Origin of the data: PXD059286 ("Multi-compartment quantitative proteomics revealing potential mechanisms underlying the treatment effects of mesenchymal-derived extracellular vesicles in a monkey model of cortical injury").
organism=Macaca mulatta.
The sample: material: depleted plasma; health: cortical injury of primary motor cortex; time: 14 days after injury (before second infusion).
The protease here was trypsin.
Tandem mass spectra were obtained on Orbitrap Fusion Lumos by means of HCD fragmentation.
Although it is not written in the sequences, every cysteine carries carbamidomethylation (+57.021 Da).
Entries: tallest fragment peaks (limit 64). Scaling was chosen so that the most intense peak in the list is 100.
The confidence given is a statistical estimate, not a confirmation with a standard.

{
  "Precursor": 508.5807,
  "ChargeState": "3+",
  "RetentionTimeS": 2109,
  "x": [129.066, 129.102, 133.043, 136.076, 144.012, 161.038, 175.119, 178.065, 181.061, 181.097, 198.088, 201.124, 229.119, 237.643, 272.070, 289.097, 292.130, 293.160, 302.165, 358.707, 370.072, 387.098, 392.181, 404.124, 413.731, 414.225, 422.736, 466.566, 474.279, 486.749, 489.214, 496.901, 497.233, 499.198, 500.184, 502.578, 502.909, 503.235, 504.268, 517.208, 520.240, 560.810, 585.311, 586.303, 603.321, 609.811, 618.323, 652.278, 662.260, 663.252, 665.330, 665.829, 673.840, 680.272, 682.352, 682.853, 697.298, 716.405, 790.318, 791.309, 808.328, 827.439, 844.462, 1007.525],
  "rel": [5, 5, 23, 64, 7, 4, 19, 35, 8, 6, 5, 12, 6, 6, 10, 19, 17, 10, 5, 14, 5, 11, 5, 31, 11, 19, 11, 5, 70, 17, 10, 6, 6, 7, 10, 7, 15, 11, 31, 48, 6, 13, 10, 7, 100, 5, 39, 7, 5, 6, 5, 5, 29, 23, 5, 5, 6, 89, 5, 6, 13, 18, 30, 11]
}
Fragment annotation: y1 175.119 | y4 474.279 | y4++ 237.643 | y5 603.321 | y5++ 302.165 | y6 716.405 | y6++ 358.707 | y7 844.462 | y7++ 422.736 | y8 1007.525 | y8++ 504.268 | y9++ 560.810 | y10++ 618.323 | y11++ 682.352 | b2 289.097 | b3 404.124 | b4 517.208 | b5 680.272 | b6 808.328 | y5-H2O 585.311 | y5-H2O++ 293.160 | y7-NH3 827.439 | y7-H2O++ 413.731 | y7-NH3++ 414.225 | y10-NH3++ 609.811 | y11-NH3++ 673.840 | b2-NH3 272.070 | b3-NH3 387.098 | b4-H2O 499.198 | b4-NH3 500.184 | b5-H2O 662.260 | b6-H2O 790.318 | b6-NH3 791.309 | a1 133.043 | a4 489.214 | a5 652.278 | parent-H2O+++ 502.578 | parent-NH3+++ 502.909 | internal DL-CO 201.124 | internal DL 229.119 | internal YQ 292.130 | internal DLY 392.181 | internal QDLY 520.240 | Imm-Y 136.076 | y11++ iso1 682.853
Peptide: CQDLYQLEGNKR
Conf.: very strong
Monoisotopic mass: 1522.7198 Da; Precursor mass error: +0.3 ppm; Share of listed intensity explained: 85%; Backbone bonds with an ion: 9 of 11; Neutral mass: 1522.720 Da; Residues whose order the peaks leave open: G9-K11